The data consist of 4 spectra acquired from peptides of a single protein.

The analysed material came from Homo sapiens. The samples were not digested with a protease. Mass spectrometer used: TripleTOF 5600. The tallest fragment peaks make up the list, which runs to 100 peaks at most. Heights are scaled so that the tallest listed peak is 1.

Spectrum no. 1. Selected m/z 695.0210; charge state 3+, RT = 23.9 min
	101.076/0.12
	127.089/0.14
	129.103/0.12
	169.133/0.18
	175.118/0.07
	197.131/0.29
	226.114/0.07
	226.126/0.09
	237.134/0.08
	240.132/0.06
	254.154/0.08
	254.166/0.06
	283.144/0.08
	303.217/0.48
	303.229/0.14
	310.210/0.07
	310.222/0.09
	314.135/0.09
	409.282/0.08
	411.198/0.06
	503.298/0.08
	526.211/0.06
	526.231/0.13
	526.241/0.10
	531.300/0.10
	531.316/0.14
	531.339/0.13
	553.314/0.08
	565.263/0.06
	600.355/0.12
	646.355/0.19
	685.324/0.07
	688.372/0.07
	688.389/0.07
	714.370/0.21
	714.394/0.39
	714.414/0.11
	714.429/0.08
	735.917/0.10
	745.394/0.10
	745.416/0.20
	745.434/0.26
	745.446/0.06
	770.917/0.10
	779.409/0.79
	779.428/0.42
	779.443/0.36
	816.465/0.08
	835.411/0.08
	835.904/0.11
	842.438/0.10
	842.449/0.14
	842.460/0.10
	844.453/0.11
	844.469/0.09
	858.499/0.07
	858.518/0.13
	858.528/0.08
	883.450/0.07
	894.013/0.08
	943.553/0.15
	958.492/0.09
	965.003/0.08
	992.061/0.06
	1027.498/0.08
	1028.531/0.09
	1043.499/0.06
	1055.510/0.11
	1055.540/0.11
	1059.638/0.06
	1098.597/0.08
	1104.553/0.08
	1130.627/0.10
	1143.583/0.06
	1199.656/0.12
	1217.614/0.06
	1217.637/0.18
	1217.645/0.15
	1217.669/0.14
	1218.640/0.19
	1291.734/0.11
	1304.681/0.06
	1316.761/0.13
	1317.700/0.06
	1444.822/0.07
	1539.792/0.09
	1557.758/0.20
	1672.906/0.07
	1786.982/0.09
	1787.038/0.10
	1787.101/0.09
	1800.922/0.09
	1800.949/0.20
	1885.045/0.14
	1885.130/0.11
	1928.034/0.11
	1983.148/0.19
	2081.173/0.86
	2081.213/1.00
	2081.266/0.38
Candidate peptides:
#1 GPQQDPRLYWQGGPALGRS (confidence 99%)
Peaks accounted for:
- a2, 127.089
- b3, 283.144
- b4, 411.198
- y5, 503.298
- b5, 526.231
- y6, 600.355
- b11 2+, 685.324
- y8, 714.394
- y14-NH3 2+, 770.917
- y14 2+, 779.409
- y9, 842.449
- y17 2+, 965.003
- y10, 1028.531
- b9, 1055.540
- y12, 1304.681
- y14-H2O, 1539.792
- y16, 1800.922

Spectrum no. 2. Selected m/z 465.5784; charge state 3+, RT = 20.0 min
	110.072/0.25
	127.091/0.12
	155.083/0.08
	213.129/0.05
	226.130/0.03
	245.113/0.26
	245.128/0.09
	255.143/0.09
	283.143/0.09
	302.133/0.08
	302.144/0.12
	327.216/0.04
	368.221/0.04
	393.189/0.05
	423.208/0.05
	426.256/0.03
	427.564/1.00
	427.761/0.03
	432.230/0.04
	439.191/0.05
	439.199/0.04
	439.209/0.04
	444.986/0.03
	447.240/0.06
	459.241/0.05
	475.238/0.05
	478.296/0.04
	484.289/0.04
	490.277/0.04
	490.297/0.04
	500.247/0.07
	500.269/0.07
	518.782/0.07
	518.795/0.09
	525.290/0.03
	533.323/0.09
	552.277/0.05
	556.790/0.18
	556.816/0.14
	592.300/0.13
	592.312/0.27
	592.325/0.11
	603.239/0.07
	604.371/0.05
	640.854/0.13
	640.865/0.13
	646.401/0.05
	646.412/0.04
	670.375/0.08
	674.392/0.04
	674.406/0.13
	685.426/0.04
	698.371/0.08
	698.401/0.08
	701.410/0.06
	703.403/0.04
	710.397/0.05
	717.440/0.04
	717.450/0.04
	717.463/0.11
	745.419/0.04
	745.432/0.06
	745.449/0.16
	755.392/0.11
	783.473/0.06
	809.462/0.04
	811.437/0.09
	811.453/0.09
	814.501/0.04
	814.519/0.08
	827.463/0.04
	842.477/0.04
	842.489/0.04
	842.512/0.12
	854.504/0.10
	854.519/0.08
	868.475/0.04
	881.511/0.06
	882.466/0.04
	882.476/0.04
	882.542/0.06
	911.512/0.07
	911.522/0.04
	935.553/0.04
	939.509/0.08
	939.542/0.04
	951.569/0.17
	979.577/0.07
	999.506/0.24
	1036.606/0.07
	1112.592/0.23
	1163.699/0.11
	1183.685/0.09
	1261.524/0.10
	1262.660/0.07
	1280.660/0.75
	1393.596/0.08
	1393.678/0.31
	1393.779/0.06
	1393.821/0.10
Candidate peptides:
#1 GGPALGRSFLHGPE (confidence 99%)
Peaks accounted for:
- imm. H, 110.072
- y2, 245.113
- a4, 255.143
- b4, 283.143
- y3, 302.133
- y12 3+, 427.564
- y4, 439.191
- y9 2+, 500.247
- y5, 552.277
- y10 2+, 556.790
- y11 2+, 592.312
- b7-NH3, 592.325
- b10-NH3, 939.509
- y9, 999.506
- y10, 1112.592
- y12-H2O, 1262.660
- y12, 1280.660

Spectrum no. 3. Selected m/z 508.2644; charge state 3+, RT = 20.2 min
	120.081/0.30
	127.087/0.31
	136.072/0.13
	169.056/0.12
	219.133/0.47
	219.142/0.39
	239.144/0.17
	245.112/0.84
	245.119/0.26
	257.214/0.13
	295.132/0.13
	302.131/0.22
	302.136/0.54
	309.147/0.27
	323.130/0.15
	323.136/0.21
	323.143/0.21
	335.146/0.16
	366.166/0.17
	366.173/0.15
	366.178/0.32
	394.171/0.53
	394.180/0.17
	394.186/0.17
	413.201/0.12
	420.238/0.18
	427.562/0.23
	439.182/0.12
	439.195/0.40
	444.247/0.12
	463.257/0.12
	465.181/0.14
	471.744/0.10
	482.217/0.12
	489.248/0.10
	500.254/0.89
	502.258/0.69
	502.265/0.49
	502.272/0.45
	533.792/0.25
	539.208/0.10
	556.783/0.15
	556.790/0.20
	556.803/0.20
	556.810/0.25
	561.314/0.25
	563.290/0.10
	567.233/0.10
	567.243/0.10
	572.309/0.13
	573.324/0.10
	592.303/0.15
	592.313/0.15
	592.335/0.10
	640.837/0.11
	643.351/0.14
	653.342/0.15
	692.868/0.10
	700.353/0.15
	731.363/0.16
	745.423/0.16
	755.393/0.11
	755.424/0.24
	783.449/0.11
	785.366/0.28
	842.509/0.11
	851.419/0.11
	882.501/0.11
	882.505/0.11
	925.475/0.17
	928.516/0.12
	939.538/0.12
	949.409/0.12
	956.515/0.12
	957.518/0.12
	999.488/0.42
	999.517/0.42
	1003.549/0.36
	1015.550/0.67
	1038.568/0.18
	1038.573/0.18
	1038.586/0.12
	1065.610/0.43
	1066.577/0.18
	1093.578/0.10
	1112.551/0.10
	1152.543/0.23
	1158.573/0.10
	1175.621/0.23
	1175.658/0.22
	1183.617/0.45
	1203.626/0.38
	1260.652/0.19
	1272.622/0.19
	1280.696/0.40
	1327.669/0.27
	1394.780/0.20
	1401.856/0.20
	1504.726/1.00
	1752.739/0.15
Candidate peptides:
#1 QGGPALGRSFLHGPE (confidence 99%)
Peaks accounted for:
- imm. F, 120.081
- y2, 245.112
- y3, 302.136
- b4-NH3, 323.136
- b5-NH3, 394.171
- y12 3+, 427.562
- y4, 439.195
- y8 2+, 471.744
- y9 2+, 500.254
- p-H2O 3+, 502.258
- b11-H2O 2+, 533.792
- y10 2+, 556.790
- b7-H2O, 563.290
- y11 2+, 592.313
- y12 2+, 640.837
- y9, 999.488
- b11-H2O, 1066.577
- y11, 1183.617
- b12-H2O, 1203.626
- b13-H2O, 1260.652
- y12, 1280.696

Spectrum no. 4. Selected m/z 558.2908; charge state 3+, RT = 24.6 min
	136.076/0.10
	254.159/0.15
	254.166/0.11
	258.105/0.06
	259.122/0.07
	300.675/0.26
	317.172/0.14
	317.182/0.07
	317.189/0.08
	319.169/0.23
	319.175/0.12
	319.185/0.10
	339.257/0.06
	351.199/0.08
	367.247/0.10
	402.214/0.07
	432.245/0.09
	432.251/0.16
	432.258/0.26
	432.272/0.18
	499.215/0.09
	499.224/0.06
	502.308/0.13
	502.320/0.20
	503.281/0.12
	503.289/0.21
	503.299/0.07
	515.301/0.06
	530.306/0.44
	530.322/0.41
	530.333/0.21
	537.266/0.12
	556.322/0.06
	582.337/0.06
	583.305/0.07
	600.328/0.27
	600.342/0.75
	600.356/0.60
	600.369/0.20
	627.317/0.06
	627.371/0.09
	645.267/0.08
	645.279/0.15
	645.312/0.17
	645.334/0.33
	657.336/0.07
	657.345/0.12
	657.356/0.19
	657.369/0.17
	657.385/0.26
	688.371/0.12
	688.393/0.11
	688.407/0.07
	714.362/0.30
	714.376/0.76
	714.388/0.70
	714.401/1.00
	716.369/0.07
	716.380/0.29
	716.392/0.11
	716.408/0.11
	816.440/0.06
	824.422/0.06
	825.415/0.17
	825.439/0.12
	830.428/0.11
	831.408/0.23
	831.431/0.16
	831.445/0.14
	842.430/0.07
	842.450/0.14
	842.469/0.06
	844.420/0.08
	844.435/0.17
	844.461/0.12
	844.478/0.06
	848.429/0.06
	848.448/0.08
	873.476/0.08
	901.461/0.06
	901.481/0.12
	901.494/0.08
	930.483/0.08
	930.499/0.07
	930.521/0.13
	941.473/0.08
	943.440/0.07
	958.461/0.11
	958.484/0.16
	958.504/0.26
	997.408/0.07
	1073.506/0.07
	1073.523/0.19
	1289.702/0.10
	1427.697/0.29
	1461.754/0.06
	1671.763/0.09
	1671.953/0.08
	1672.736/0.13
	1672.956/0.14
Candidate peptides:
#1 DPRLYWQGGPALGRS (confidence 99%)
Peaks accounted for:
- imm. Y, 136.076
- y6 2+, 300.675
- y3, 319.175
- PRL internal, 367.247
- y4, 432.258
- y5, 503.289
- PRLY internal, 530.306
- b9 2+, 537.266
- y6-H2O, 582.337
- y6, 600.342
- b5-H2O, 627.317
- b5, 645.334
- y7, 657.369
- y8, 714.388
- PRLYW internal, 716.392
- y9-H2O, 824.422
- y9-NH3, 825.415
- b6, 831.408
- y9, 842.450
- b7-H2O, 941.473
- b9, 1073.523

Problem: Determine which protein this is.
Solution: CD70 antigen (CD70, P32970).

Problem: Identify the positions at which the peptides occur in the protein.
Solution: GPQQDPRLYWQGGPALGRS (66-84), DPRLYWQGGPALGRS (70-84), QGGPALGRSFLHGPE (76-90), GGPALGRSFLHGPE (77-90).

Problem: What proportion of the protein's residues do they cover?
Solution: 13%, that is 25 of 193 residues.